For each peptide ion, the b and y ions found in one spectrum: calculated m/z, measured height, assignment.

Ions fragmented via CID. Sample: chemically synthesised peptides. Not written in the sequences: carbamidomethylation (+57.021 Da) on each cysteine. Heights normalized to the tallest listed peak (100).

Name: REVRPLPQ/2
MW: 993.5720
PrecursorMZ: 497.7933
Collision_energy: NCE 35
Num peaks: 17
147.076 7 y1
244.129 100 y2
271.164 5 b4²⁺
286.151 19 b2
319.690 6 b5²⁺
357.213 5 y3
376.232 28 b6²⁺
385.219 12 b3
419.743 1 y7²⁺
424.759 39 b7²⁺
454.266 14 y4
541.320 20 b4
610.367 5 y5
709.436 44 y6
751.457 3 b6
838.478 23 y7
848.510 3 b7

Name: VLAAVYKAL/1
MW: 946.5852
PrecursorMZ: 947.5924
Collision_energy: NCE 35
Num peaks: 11
284.197 1 b3
331.234 4 y3
355.234 7 b4
454.302 13 b5
494.297 10 y4
593.366 3 y5
617.366 26 b6
664.403 3 y6
735.440 4 y7
745.461 14 b7
816.498 100 b8

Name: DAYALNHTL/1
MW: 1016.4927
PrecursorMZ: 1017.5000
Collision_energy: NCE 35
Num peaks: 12
350.135 4 b3
370.208 7 y3
421.172 7 b4
484.251 11 y4
534.256 3 b5
597.336 5 y5
648.299 6 b6
668.373 15 y6
785.358 71 b7
831.436 8 y7
886.405 100 b8
902.473 22 y8

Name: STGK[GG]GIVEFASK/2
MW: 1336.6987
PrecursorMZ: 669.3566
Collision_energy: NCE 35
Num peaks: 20
234.145 7 y2
305.182 8 y3
452.250 28 y4
488.246 23 b4
545.268 4 b5
546.806 19 y9²⁺
575.317 77 y10²⁺
581.293 34 y5
625.841 8 y11²⁺
658.352 13 b6
680.361 41 y6
757.420 15 b7
793.445 13 y7
850.467 100 y8
886.463 10 b8
1033.531 7 b9
1092.605 2 y9
1104.568 10 b10
1149.626 7 y10
1191.600 5 b11